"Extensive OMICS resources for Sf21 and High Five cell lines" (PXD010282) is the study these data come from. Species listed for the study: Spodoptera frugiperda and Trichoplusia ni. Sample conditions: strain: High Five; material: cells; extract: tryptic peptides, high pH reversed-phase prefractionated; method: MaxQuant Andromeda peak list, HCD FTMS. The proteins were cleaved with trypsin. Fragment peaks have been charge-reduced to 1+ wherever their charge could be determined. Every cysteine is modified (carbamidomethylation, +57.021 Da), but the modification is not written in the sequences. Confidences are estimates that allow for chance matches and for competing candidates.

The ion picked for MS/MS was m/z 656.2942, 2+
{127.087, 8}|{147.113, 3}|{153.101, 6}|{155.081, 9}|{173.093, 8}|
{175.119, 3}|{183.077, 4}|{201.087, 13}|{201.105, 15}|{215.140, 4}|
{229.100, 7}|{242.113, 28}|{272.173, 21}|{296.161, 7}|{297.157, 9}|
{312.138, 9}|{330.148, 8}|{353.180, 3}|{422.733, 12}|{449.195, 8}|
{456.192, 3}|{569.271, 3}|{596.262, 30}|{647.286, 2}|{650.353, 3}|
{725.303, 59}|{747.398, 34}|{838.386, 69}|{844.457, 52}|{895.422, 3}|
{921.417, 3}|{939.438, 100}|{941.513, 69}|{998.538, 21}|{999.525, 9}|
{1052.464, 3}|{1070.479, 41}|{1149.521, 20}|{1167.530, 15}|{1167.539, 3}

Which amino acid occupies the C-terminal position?
Arginine (R).

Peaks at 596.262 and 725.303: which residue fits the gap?
That is a gap of 129.041, so it matches glutamate (E) (residue mass 129.043).

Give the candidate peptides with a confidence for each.
SGPMTLEFNCR (99%)

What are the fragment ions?
m/z 939.438: y7
m/z 838.386: y6
m/z 725.303: y5
m/z 1070.479: y8
m/z 596.262: y4
m/z 242.113: b3
m/z 1149.521: y9-H2O
m/z 1167.530: y9
m/z 201.105: internal-PM-CO
m/z 155.081: internal-GP
m/z 312.138: internal-PMT-H2O
m/z 449.195: y3
m/z 127.087: internal-GP-CO
m/z 330.148: internal-PMT
m/z 229.100: internal-PM
m/z 215.140: internal-TL
m/z 1052.464: y8-H2O
m/z 569.271: b6-H2O
m/z 456.192: b5-H2O
m/z 175.119: y1
m/z 921.417: y7-H2O
m/z 647.286: p-H2O 2+

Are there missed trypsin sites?
No missed cleavages.

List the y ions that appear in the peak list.
y1, y3, y4, y5, y6, y7, y8 and y9.

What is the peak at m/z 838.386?
m/z 838.386 is identified as y6, representing the last 6 residues (LEFNCR), charge 1+.

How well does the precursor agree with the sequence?
The expected m/z is 656.2946, making the error -0.7 ppm.